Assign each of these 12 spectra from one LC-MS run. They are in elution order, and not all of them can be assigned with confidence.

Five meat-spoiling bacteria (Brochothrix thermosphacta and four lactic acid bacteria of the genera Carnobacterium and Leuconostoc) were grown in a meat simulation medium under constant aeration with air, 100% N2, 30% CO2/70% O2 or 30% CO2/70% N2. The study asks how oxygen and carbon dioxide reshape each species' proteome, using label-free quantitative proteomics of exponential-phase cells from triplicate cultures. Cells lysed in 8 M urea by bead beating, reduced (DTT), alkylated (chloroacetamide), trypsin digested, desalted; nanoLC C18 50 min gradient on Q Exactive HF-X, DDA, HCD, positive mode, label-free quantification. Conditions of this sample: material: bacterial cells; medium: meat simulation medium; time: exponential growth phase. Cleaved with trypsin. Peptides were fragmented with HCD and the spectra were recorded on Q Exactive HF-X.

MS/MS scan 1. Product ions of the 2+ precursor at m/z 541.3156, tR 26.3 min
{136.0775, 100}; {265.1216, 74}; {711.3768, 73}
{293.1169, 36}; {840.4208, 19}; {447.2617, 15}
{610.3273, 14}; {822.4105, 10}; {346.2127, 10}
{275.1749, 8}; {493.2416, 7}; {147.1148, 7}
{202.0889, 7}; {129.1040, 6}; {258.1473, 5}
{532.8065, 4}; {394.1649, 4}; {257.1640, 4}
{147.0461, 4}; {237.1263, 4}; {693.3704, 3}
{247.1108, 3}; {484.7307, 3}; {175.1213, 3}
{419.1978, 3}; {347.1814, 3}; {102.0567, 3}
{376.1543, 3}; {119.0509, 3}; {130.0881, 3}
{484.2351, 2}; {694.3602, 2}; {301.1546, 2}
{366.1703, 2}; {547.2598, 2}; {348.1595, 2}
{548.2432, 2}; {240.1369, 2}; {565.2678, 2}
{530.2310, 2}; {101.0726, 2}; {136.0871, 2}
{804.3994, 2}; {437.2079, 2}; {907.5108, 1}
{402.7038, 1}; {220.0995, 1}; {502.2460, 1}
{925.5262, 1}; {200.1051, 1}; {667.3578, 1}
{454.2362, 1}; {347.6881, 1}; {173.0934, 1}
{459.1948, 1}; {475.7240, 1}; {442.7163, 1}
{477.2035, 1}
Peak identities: 175.12: y1+; 532.81: precursor-NH3++; 907.51: b9+; 925.53: y9+
Candidate sequences:
* RGPVAPVTER (confidence 45%)
* something unlisted (confidence 55%)

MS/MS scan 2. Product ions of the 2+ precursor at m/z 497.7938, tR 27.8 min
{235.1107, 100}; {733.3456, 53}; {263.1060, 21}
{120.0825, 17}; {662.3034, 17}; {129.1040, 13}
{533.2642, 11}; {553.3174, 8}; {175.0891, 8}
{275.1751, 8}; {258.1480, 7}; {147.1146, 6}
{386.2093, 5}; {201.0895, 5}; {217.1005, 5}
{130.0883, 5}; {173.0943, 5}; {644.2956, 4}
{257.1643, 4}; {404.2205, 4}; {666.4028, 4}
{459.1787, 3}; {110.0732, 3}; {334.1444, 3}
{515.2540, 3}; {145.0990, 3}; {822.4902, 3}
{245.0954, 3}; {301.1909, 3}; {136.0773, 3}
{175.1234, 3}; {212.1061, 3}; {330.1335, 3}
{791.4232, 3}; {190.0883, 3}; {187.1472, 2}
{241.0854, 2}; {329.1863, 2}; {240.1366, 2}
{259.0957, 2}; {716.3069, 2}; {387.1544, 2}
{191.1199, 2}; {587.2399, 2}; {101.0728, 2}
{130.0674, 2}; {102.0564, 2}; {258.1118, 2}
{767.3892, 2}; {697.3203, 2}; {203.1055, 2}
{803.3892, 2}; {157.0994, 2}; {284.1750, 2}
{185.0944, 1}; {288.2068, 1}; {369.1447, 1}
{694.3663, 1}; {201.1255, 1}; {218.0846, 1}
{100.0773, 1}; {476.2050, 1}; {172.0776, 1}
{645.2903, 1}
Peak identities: 110.07: imm. H; 129.10: y1-H2O+; 130.09: y1-NH3+; 145.10: a2+; 147.11: y1+; 173.09: b2+; 212.11: b3-H2O+; 284.18: y2+; 301.19: a4+; 329.19: b4+; 553.32: y5+; 666.40: y6+; 822.49: y8+
Candidate sequences:
* ATGVIPTAHK (confidence 90%)
Monoisotopic mass: 993.5607 Da; Matched intensity: 15%; Residues whose order the peaks leave open: A1-T2, G3-V4, P6-A8
Probably co-isolated: DFAEEEQK [z=2] - 263.11: b2+; 275.18: y2+; 334.14: b3+; 404.22: y3+; 533.26: y4+; 662.30: y5+; 733.35: y6+

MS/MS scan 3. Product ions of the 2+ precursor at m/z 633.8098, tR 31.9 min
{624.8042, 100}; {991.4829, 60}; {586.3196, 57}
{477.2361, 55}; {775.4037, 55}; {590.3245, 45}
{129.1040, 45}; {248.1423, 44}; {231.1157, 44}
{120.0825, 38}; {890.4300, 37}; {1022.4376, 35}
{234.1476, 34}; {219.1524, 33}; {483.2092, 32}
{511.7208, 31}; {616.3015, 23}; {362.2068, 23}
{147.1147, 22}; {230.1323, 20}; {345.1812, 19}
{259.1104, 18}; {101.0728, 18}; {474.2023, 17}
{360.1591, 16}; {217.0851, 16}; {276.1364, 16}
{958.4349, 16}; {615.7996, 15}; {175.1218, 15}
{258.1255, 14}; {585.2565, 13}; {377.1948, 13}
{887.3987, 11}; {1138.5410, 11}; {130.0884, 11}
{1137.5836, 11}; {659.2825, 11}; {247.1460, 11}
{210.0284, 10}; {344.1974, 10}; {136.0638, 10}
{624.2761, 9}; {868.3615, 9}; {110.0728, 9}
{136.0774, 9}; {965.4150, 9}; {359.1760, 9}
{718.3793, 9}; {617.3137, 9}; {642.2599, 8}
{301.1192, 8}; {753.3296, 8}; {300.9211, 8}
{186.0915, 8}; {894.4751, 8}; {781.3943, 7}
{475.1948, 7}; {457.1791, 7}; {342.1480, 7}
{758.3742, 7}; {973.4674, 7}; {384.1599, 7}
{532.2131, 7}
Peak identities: 101.07: a1+; 120.08: imm. F; 129.10: y1-H2O+; 130.09: y1-NH3+; 147.11: y1+; 186.09: int. GQ; 217.09: int. TD; 234.15: y2+; 248.14: a2+; 258.13: b2-H2O+; 259.11: b2-NH3+; 276.14: b2+; 301.12: int. DGQ; 344.20: y3-H2O+; 345.18: y3-NH3+; 359.18: b3-H2O+; 360.16: b3-NH3+; 362.21: y3+; 474.20: b4-H2O+; 475.19: b4-NH3+; 477.24: y4+; 532.21: b5-NH3+; 590.32: y5+; 624.80: precursor-H2O++; 659.28: b6-H2O+; 718.38: y6+; 758.37: y7-NH3+; 775.40: y7+; 887.40: b8-H2O+; 890.43: y8+; 973.47: y9-H2O+; 991.48: y9+; 1138.54: y10+
Candidate sequences:
* QFTDGQIDQSK (confidence 99%)
Monoisotopic mass: 1265.5888 Da; Matched intensity: 62%; Residues whose order the peaks leave open: none
Probably co-isolated: VFGPDETM[+15.9949]SNR [z=2] - 175.12: y1+; 247.15: b2+; 753.33: y6+; 868.36: y7+; 965.42: y8+; 1022.44: y9+

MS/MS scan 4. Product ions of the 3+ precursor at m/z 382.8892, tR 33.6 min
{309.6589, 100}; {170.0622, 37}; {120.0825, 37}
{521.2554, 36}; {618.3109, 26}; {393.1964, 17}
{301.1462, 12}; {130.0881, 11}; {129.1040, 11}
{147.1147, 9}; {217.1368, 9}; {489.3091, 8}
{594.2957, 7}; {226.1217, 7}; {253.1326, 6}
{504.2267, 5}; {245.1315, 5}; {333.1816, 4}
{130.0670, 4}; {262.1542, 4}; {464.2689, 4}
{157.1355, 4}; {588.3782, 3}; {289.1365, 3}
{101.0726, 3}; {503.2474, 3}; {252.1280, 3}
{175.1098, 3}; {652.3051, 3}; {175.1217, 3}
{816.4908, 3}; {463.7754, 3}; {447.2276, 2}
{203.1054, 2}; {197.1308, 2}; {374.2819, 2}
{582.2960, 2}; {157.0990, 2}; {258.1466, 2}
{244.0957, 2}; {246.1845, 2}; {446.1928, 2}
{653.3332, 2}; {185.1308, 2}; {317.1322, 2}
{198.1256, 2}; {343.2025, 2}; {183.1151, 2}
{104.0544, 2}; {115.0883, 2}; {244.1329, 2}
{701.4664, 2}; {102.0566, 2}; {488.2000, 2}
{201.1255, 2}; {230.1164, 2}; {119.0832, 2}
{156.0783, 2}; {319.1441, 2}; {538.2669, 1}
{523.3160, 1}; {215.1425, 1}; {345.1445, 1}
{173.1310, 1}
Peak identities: 101.07: imm. Q; 129.10: y1-H2O+; 130.09: y1-NH3+; 147.11: y1+; 175.11: a2+; 203.11: b2+; 246.18: y2+; 374.28: y3+; 446.19: b4+; 463.78: y8-H2O++; 464.27: y8-NH3++; 489.31: y4+; 588.38: y5+; 701.47: y6+; 816.49: y7+
Candidate sequences:
* TTQDLVDKVK (confidence 90%)
Monoisotopic mass: 1145.6292 Da; Matched intensity: 15%; Residues whose order the peaks leave open: none

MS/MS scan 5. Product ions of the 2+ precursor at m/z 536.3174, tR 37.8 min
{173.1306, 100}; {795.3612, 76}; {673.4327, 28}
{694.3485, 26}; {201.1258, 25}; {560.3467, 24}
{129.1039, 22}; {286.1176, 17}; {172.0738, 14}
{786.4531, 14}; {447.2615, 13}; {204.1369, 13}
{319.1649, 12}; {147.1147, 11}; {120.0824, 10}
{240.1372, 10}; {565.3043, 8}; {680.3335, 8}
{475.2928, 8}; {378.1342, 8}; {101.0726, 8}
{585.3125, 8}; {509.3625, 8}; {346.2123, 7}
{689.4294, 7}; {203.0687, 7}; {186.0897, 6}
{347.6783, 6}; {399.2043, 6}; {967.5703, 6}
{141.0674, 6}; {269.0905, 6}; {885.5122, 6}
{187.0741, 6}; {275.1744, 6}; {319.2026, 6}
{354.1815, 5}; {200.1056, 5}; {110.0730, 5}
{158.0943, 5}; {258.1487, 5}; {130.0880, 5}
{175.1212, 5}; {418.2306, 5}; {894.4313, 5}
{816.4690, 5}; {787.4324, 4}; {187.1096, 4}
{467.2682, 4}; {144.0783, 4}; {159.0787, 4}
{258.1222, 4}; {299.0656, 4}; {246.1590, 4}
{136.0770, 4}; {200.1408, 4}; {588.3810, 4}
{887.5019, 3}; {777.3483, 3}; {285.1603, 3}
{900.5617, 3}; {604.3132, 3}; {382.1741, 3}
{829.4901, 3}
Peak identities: 101.07: imm. Q; 129.10: y1-H2O+; 130.09: y1-NH3+; 144.08: a2+; 147.11: y1+; 172.07: b2+; 258.12: a3+; 258.15: y2-NH3+; 269.09: b3-NH3+; 275.17: y2+; 285.16: int. GNI; 286.12: b3+; 346.21: y3+; 382.17: b4-NH3+; 399.20: b4+; 447.26: y4+; 560.35: y5+; 673.43: y6+; 900.56: y8+
Candidate sequences:
* NGNIILTAQK (confidence 99%)
Monoisotopic mass: 1070.6084 Da; Matched intensity: 28%; Residues whose order the peaks leave open: N1-G2

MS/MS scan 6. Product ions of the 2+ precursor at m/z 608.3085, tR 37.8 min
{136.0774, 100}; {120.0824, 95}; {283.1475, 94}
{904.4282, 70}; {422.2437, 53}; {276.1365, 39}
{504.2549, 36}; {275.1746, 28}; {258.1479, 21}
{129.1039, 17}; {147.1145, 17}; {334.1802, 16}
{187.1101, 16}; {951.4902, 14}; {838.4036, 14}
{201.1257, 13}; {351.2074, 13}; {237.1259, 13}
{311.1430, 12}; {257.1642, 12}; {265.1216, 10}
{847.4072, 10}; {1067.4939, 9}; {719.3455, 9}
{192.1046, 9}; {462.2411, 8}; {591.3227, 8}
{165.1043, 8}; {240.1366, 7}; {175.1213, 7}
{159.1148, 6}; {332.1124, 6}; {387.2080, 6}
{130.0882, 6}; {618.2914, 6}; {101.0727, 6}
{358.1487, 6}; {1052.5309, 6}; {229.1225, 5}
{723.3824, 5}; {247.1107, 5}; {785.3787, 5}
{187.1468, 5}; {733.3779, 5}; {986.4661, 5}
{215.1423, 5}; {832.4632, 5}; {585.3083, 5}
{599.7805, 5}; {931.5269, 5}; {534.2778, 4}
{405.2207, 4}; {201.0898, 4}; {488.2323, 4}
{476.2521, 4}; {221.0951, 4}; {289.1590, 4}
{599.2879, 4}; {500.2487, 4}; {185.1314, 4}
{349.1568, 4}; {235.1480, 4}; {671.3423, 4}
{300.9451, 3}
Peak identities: 120.08: imm. F; 129.10: y1-H2O+; 130.09: y1-NH3+; 136.08: imm. Y; 147.11: y1+; 237.13: a2+; 247.11: b2-H2O+; 265.12: b2+; 462.24: int. ADKF; 476.25: y8++; 591.32: y5-NH3+; 723.38: y6+; 838.40: y7+; 951.49: y8+; 1052.53: y9+
Candidate sequences:
* YTIDDADKFK (confidence 90%)
Monoisotopic mass: 1214.5819 Da; Matched intensity: 34%; Residues whose order the peaks leave open: D5-F9

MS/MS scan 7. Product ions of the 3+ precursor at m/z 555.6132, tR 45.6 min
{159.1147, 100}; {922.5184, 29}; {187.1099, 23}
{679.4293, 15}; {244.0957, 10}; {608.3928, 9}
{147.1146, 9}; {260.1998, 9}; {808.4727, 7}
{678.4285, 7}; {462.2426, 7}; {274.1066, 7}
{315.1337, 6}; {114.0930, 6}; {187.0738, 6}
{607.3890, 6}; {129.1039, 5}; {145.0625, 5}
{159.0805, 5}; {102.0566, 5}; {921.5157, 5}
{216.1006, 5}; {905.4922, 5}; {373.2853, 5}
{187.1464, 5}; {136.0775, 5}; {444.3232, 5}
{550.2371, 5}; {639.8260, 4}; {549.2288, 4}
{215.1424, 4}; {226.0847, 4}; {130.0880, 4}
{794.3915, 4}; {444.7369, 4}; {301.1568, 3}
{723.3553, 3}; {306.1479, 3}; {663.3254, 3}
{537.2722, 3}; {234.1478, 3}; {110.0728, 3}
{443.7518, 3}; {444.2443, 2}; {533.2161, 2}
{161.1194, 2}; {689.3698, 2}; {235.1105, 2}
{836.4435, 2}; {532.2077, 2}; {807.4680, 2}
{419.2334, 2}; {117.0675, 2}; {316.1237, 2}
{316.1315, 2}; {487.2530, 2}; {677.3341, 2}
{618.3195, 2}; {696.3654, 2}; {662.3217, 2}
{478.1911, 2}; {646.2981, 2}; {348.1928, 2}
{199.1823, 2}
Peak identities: 102.06: imm. E; 110.07: imm. H; 117.07: a2+; 129.10: y1-H2O+; 130.09: y1-NH3+; 136.08: imm. Y; 145.06: b2+; 147.11: y1+; 234.15: y2+; 274.11: b3+; 301.16: y6-NH3++; 462.24: y4+; 487.25: y9++; 639.83: y12++; 689.37: y7+; 696.37: y13++; 836.44: y8+
Candidate sequences:
* SGEIAAYHFAGVPMSK (confidence 99%)
Monoisotopic mass: 1663.8028 Da; Matched intensity: 17%; Residues whose order the peaks leave open: S1-G2, A5-Y7, A10-V12, P13-M14
Probably co-isolated: SVNEAYAILK [z=2] - 187.11: b2+; 260.20: y2+; 373.29: y3+; 444.32: y4+; 607.39: y5+; 678.43: y6+; 807.47: y7+; 921.52: y8+

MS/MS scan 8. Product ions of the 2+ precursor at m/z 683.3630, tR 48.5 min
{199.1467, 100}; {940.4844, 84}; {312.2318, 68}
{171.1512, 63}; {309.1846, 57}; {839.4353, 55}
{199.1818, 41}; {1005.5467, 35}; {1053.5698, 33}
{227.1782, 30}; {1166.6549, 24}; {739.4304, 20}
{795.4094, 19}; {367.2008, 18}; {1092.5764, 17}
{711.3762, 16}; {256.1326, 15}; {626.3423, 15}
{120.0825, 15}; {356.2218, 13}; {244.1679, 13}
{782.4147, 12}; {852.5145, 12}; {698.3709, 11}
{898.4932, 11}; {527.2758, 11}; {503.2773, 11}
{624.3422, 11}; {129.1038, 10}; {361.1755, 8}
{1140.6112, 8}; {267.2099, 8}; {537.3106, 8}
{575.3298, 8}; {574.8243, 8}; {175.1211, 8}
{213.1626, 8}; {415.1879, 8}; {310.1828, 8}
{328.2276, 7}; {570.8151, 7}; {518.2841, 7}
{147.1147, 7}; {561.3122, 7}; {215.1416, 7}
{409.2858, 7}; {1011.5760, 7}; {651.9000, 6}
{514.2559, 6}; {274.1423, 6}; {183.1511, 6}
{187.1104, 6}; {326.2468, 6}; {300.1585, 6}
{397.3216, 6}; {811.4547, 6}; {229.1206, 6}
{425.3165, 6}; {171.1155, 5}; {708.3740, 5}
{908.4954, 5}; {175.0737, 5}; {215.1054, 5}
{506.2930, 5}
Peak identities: 120.08: imm. F; 175.07: b2+; 175.12: y1+; 256.13: b3-H2O+; 274.14: b3+; 361.18: b4+; 503.28: y9++; 708.37: y6+; 795.41: y7+; 908.50: y8+; 1005.55: y9+; 1092.58: y10+
Candidate sequences:
* SSVSPISTFAVDR (confidence 90%)
Monoisotopic mass: 1364.6936 Da; Matched intensity: 14%; Residues whose order the peaks leave open: T8-D12
Probably co-isolated: LLELSIHGM[+15.9949]LPK [z=2] - 147.11: y1+; 227.18: b2+; 244.17: y2+; 356.22: b3+; 561.31: y5+; 698.37: y6+; 811.45: y7+; 898.49: y8+; 1011.58: y9+

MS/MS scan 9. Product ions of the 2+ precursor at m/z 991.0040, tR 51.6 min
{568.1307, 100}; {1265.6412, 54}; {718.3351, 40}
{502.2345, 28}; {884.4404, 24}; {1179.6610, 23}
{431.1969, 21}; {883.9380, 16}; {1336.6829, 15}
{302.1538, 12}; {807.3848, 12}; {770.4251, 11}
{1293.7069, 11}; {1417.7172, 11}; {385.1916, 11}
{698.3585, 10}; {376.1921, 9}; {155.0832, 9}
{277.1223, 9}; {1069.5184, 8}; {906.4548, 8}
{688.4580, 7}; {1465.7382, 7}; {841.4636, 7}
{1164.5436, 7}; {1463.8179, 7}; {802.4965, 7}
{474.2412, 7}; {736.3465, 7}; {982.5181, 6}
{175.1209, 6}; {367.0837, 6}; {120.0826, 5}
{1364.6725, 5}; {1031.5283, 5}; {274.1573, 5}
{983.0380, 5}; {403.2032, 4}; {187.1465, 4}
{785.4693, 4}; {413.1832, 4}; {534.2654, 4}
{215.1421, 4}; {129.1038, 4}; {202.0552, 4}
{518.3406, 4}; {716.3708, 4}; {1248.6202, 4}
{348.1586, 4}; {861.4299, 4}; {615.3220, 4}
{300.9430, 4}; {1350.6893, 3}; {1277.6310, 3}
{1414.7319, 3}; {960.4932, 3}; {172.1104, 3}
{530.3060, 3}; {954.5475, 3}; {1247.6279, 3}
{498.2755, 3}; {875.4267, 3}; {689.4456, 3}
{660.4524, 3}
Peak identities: 120.08: imm. F; 175.12: y1+; 277.12: b2+; 376.19: b3+; 615.32: y5+; 1164.54: y10+; 1277.63: y11+; 1364.67: y12+
Candidate sequences:
* EFVIQSITDTTMTTHTR (confidence 90%)
Monoisotopic mass: 1979.9622 Da; Matched intensity: 8%; Residues whose order the peaks leave open: E1-F2, I4-Q5, T8-M12, T13-T16

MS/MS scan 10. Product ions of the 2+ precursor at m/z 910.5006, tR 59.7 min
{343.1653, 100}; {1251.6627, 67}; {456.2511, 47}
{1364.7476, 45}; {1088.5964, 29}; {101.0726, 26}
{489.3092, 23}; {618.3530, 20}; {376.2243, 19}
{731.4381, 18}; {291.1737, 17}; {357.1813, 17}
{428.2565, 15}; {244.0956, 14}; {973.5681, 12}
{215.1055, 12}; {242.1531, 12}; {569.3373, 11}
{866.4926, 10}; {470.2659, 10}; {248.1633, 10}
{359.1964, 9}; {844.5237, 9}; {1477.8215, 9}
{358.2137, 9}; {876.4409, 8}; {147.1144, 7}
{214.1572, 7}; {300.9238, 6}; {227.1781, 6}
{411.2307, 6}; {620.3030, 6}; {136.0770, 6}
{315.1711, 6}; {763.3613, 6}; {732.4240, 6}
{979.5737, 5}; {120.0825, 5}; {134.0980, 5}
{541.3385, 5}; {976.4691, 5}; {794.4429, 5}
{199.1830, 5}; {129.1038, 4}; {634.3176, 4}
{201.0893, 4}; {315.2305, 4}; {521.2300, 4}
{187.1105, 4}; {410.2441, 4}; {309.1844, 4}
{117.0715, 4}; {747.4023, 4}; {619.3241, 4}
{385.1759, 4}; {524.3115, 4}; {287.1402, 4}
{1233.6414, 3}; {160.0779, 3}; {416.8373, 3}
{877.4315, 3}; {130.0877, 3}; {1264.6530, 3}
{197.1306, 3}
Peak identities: 101.07: imm. Q; 129.10: y1-H2O+; 130.09: y1-NH3+; 136.08: imm. Y; 147.11: y1+; 187.11: a2+; 199.18: int. II-CO; 214.16: int. QI-CO; 215.11: b2+; 227.18: int. II; 242.15: int. QI; 244.10: int. DQ; 248.16: y2+; 315.17: a3+; 343.17: b3+; 357.18: int. DQI; 358.21: y3-H2O+; 359.20: y3-NH3+; 376.22: y3+; 428.26: a4+; 456.25: b4+; 470.27: int. DQII; 489.31: y4+; 521.23: int. IYDE; 541.34: a5+; 569.34: b5+; 618.35: y5+; 731.44: y6+; 794.44: y13-H2O++; 844.52: y7+; 973.57: y8+; 976.47: b8+; 1088.60: y9+; 1233.64: y10-H2O+; 1251.66: y10+; 1364.75: y11+; 1477.82: y12+
Candidate sequences:
* VDQIIYDELLEIQTK (confidence 99%)
Monoisotopic mass: 1818.9615 Da; Matched intensity: 81%; Residues whose order the peaks leave open: V1-D2

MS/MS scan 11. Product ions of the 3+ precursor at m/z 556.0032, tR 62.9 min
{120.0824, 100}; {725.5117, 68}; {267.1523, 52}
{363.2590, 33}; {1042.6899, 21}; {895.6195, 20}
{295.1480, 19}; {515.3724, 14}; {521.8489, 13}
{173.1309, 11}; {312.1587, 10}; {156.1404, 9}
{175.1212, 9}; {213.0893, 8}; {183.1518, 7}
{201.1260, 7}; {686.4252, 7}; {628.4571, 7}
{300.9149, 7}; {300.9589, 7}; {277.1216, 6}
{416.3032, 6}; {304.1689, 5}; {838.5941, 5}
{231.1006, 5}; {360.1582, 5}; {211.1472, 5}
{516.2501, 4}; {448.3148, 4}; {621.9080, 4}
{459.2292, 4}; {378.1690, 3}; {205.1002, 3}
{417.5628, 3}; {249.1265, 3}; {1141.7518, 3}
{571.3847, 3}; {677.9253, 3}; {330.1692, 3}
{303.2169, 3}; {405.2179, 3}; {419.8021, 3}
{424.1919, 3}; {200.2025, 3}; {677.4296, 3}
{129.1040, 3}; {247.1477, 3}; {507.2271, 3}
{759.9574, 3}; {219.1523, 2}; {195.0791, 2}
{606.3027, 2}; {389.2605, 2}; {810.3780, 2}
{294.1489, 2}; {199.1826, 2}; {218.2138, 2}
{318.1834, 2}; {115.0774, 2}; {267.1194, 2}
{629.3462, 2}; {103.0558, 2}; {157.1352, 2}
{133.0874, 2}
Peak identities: 120.08: imm. F; 173.13: int. TV-CO; 175.12: y1+; 183.15: int. LP-CO; 201.13: int. TV; 205.10: int. FG; 211.15: int. LP; 213.09: int. ET-H2O; 219.15: int. VF-CO; 231.10: int. ET; 247.15: int. VF; 249.13: int. FE-CO; 267.15: a2+; 277.12: int. FE; 295.15: b2+; 303.22: y2+; 304.17: int. VFG; 312.16: int. ETV-H2O; 318.18: int. FGL; 330.17: int. ETV; 360.16: int. FET-H2O; 363.26: y6++; 378.17: int. FET; 405.22: int. TVFG; 416.30: y3+; 419.80: y7++; 424.19: b3+; 448.31: y8++; 507.23: b4-H2O+; 515.37: y4+; 521.85: y9++; 571.38: y10++; 606.30: b5-H2O+; 621.91: y11++; 628.46: y5+; 677.43: y12-H2O++; 677.93: y12-H2O++ iso1; 686.43: y12++; 725.51: y6+; 759.96: y13++; 838.59: y7+; 895.62: y8+; 1042.69: y9+; 1141.75: y10+
Candidate sequences:
* FFETVFGLPIVLKR (confidence 99%)
Monoisotopic mass: 1664.9654 Da; Matched intensity: 89%; Residues whose order the peaks leave open: none

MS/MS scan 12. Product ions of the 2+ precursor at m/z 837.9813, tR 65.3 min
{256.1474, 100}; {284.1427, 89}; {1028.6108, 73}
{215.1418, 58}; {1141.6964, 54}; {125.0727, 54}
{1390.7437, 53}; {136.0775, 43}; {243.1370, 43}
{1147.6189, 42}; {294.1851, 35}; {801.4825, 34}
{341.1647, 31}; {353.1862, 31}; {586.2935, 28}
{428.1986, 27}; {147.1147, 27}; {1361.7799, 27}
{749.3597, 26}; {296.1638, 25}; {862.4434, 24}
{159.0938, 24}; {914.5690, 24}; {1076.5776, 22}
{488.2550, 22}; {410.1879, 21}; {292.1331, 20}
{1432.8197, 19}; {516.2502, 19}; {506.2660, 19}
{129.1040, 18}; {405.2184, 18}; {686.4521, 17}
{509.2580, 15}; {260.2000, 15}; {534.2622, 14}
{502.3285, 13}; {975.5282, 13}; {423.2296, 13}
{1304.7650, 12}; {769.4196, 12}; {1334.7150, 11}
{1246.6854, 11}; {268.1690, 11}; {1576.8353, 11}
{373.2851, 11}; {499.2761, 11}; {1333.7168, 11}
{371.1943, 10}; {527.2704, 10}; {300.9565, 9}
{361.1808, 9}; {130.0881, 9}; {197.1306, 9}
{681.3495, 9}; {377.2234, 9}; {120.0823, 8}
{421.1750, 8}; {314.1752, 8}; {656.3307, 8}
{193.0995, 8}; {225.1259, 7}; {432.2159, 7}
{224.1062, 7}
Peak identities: 129.10: y1-H2O+; 130.09: y1-NH3+; 136.08: imm. Y; 147.11: y1+; 215.14: a2+; 225.13: b2-H2O+; 243.14: b2+; 260.20: y2+; 292.13: int. AGY; 296.16: b3-H2O+; 314.18: b3+; 353.19: b4-H2O+; 371.19: b4+; 373.29: y3+; 405.22: int. LAGY; 502.33: y4+; 506.27: a5+; 516.25: b5-H2O+; 534.26: b5+; 686.45: y6+; 801.48: y7+; 914.57: y8+; 1028.61: y9+; 1141.70: y10+; 1304.77: y11+; 1361.78: y12+; 1432.82: y13+
Candidate sequences:
* ELAGYINLDALEILK (confidence 99%)
Monoisotopic mass: 1673.9240 Da; Matched intensity: 45%; Residues whose order the peaks leave open: E1-L2, A10-L11